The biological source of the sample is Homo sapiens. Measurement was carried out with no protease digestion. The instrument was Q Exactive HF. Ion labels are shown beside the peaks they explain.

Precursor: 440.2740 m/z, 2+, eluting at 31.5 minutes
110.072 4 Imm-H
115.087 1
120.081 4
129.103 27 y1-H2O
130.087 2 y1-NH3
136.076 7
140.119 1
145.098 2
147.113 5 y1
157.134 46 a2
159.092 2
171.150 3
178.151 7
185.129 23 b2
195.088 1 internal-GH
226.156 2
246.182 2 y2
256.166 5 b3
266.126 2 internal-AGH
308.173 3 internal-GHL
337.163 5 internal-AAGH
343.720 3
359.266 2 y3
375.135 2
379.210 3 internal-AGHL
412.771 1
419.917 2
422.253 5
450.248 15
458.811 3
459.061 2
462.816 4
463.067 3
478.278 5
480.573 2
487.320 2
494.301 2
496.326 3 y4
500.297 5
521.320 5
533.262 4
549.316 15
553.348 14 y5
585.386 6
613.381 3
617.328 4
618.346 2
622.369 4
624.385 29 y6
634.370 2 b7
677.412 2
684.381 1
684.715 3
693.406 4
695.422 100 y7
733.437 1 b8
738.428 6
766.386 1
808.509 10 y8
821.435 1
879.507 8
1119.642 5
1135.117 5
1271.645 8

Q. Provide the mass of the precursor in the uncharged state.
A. It is 878.533 Da, since (m/z − 1.00728) × 2 gives that value.

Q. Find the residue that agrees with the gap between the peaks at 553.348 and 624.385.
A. The gap amounts to 71.037; the matching residue is alanine (A) at residue mass 71.037.

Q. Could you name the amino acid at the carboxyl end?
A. Lysine (K)

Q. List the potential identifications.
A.
  ALAAGHLVK - 0.99